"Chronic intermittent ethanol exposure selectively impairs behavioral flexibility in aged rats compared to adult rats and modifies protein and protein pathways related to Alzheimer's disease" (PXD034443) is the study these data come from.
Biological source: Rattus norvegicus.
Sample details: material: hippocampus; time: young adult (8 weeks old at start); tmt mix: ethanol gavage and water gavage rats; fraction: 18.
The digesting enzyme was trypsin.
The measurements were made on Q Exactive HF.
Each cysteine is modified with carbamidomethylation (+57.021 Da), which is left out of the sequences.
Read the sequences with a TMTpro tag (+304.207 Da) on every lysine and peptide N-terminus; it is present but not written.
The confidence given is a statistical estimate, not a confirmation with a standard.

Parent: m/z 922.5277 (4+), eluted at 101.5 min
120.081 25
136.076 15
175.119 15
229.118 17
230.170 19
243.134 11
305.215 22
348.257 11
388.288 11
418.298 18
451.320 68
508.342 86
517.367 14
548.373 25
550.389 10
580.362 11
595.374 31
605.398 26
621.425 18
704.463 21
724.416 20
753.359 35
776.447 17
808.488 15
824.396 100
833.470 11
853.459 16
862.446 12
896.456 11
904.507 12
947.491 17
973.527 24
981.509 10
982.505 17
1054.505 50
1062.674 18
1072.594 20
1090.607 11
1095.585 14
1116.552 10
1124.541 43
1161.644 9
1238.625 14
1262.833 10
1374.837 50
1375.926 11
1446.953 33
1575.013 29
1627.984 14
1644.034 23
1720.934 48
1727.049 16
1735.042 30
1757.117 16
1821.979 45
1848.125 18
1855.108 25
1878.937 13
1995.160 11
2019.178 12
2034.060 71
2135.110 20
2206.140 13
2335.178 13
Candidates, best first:
1. KLPLTTLAQCLM(ox)EGSAILGDDTLLGK | good
Modified residues: oxidation on M12 | Theoretical neutral mass: 3686.0820 Da | Matched intensity: 23% | Bond coverage: 10 of 25 | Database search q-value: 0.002 | Measured neutral mass: 3686.082 Da | Order taken from the database: K1-T6, E13-L23
Fragment assignments: 451.32: y1, 508.34: y2, 621.43: y3, 1262.83: b6, 1375.93: b7, 1446.95: b8, 1575.01: b9, 1735.04: b10, 1848.13: b11, 1995.16: b12, 1161.64: b16-17(2+), 305.22: cleaved tag